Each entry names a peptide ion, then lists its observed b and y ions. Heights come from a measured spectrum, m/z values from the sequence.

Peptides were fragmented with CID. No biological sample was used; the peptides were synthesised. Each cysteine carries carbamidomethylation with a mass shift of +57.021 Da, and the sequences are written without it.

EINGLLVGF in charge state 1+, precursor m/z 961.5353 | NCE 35
414.198 / 2 "b4+",
435.260 / 4 "y4+",
527.282 / 11 "b5+",
548.344 / 2 "y5+",
605.366 / 10 "y6+",
640.366 / 32 "b6+",
719.409 / 7 "y7+",
739.435 / 100 "b7+",
796.456 / 41 "b8+"

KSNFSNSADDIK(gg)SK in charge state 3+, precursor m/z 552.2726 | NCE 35
216.134 / 3 "b2+",
234.145 / 18 "y2+",
295.187 / 6 "y4++",
330.177 / 9 "b3+",
339.664 / 2 "b6++",
352.701 / 6 "y5++",
383.180 / 17 "b7++",
410.214 / 48 "y6++",
418.698 / 13 "b8++",
445.733 / 17 "y7++",
476.283 / 100 "y3+",
477.246 / 21 "b4+",
489.249 / 17 "y8++",
533.725 / 72 "b10++",
546.270 / 54 "y9++",
564.278 / 6 "b5+",
589.367 / 29 "y4+",
590.267 / 19 "b11++",
663.320 / 10 "y11++",
678.321 / 17 "b6+",
704.394 / 36 "y5+",
711.336 / 25 "b12++",
720.342 / 2 "y12++",
754.852 / 9 "b13++",
763.858 / 2 "y13++",
765.353 / 24 "b7+",
819.421 / 95 "y6+",
836.390 / 12 "b8+",
890.458 / 11 "y7+",
951.417 / 4 "b9+",
977.490 / 3 "y8+",
1066.444 / 10 "b10+",
1179.528 / 3 "b11+"

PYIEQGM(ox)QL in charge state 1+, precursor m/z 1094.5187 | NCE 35
374.207 / 6 "b3+",
407.196 / 4 "y3+",
464.217 / 6 "y4+",
503.250 / 22 "b4+",
592.276 / 29 "y5+",
631.309 / 46 "b5+",
688.330 / 18 "b6+",
721.319 / 27 "y6+",
834.403 / 37 "y7+",
835.365 / 40 "b7+",
963.424 / 100 "b8+",
997.466 / 4 "y8+"

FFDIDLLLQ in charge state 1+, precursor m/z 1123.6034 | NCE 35
410.171 / 2 "b3+",
486.329 / 1 "y4+",
523.255 / 4 "b4+",
601.356 / 2 "y5+",
638.282 / 6 "b5+",
714.440 / 1 "y6+",
751.366 / 21 "b6+",
829.467 / 2 "y7+",
864.450 / 69 "b7+",
976.535 / 6 "y8+",
977.534 / 100 "b8+"

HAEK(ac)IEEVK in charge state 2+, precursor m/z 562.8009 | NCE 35
209.103 / 33 "b2+",
246.181 / 35 "y2+",
254.629 / 1 "b4++",
311.171 / 2 "b5++",
338.146 / 4 "b3+",
375.224 / 11 "y3+",
440.214 / 5 "b7++",
489.748 / 1 "b8++",
494.271 / 4 "y8++",
504.266 / 12 "y4+",
508.251 / 14 "b4+",
617.350 / 11 "y5+",
621.336 / 26 "b5+",
750.378 / 27 "b6+",
787.456 / 24 "y6+",
879.421 / 100 "b7+",
916.499 / 87 "y7+",
978.489 / 39 "b8+",
987.536 / 54 "y8+"

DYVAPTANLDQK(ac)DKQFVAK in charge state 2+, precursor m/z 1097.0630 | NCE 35
317.218 / 1 "y3+",
378.166 / 7 "b3+",
449.203 / 3 "b4+",
464.287 / 6 "y4+",
546.256 / 1 "b5+",
567.319 / 1 "y9++",
592.345 / 4 "y5+",
647.304 / 1 "b6+",
718.341 / 4 "b7+",
720.440 / 24 "y6+",
738.396 / 3 "y12++",
773.915 / 2 "y13++",
832.384 / 2 "b8+",
835.467 / 10 "y7+",
865.423 / 5 "b15++",
872.965 / 100 "y15++",
908.484 / 71 "y16++",
938.957 / 4 "b16++",
945.468 / 6 "b9+",
958.018 / 19 "y17++",
988.492 / 5 "b17++",
1005.573 / 6 "y8+",
1024.010 / 3 "b18++",
1039.549 / 82 "y18++",
1060.495 / 5 "b10+",
1133.631 / 16 "y9+",
1188.553 / 1 "b11+",
1248.658 / 11 "y10+",
1358.659 / 3 "b12+",
1361.742 / 6 "y11+",
1473.686 / 8 "b13+",
1475.785 / 17 "y12+",
1546.822 / 6 "y13+",
1601.781 / 2 "b14+",
1647.870 / 4 "y14+",
1729.839 / 5 "b15+",
1744.923 / 22 "y15+",
1815.960 / 3 "y16+",
1876.908 / 3 "b16+",
1975.976 / 3 "b17+"

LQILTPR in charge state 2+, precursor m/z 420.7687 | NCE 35
242.150 / 67 "b2+",
272.172 / 6 "y2+",
300.197 / 1 "y5++",
355.234 / 30 "b3+",
364.227 / 7 "y6++",
373.219 / 17 "y3+",
468.318 / 10 "b4+",
486.303 / 40 "y4+",
569.366 / 3 "b5+",
599.388 / 100 "y5+"

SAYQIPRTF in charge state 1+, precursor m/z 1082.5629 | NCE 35
322.140 / 4 "b3+",
450.198 / 15 "b4+",
520.288 / 40 "y4+",
563.282 / 15 "b5+",
633.372 / 13 "y5+",
761.430 / 11 "y6+",
816.436 / 45 "b7+",
917.484 / 100 "b8+",
924.494 / 11 "y7+",
995.531 / 4 "y8+"

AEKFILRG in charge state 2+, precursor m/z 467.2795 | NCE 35
201.087 / 13 "b2+",
232.140 / 4 "y2+",
295.171 / 1 "b5++",
329.182 / 7 "b3+",
345.224 / 15 "y3+",
351.713 / 1 "b6++",
367.240 / 61 "y6++",
429.763 / 15 "b7++",
431.761 / 7 "y7++",
458.309 / 100 "y4+",
476.250 / 14 "b4+",
589.334 / 5 "b5+",
605.377 / 92 "y5+",
702.419 / 3 "b6+",
733.472 / 27 "y6+"

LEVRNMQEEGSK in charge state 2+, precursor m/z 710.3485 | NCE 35
234.145 / 2 "y2+",
243.134 / 1 "b2+",
291.166 / 9 "y3+",
420.209 / 9 "y4+",
498.303 / 3 "b4+",
549.251 / 5 "y5+",
589.285 / 100 "y10++",
593.780 / 1 "b10++",
612.346 / 2 "b5+",
637.296 / 1 "b11++",
653.806 / 1 "y11++",
677.310 / 3 "y6+",
743.387 / 3 "b6+",
808.351 / 2 "y7+",
871.445 / 11 "b7+",
922.393 / 5 "y8+",
1000.488 / 20 "b8+",
1078.495 / 1 "y9+",
1129.531 / 20 "b9+",
1186.552 / 7 "b10+",
1273.584 / 9 "b11+"